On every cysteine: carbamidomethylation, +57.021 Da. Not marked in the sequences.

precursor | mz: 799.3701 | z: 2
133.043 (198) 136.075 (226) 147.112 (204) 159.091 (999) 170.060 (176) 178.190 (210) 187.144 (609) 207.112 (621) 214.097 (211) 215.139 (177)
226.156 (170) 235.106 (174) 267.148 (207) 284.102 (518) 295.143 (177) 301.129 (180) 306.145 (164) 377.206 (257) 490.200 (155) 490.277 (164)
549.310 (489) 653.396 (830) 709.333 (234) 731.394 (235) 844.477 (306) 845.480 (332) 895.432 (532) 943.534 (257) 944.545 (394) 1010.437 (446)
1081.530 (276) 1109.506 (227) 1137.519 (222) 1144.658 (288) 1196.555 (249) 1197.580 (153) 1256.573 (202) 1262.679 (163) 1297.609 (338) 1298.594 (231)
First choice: WNTDSVEEFLSE(me)K (confidence 0.85)
Calculated mass: 1596.7308 Da
Explained intensity: 30%
Bonds covered: 7 of 12
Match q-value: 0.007
Source protein: Selenoprotein F (SELENOF, O60613)
Species: Homo sapiens
Annotated peaks: 147.112 = y1, 159.091 = W immonium, 284.102 = b2-NH3, 301.129 = b2, 377.206 = y3, 490.277 = y4, 895.432 = y7, 1081.530 = y9, 1196.555 = y10, 1297.609 = y11

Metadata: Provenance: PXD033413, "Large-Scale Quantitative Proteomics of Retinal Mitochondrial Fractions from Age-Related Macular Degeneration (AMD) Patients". The sample analysed here came from Homo sapiens. Sample details: material: retinal pigment epithelium, organelle-enriched fraction; clinical group: early AMD (Minnesota Grading System stage 2). The sample was digested using trypsin. Which instrument? Orbitrap Fusion Lumos.